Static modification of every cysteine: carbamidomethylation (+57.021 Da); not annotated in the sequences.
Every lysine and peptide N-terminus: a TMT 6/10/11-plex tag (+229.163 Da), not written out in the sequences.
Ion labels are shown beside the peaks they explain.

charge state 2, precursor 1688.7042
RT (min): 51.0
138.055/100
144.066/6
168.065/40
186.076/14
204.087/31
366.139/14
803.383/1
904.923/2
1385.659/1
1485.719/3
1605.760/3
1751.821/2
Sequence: not identified
Measured neutral mass: 3375.394 Da

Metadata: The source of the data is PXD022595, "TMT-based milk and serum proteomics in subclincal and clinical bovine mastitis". The material is from Bos taurus. Sample details: material: serum. Peptides were generated by digestion with trypsin. Acquisition was done on Q Exactive.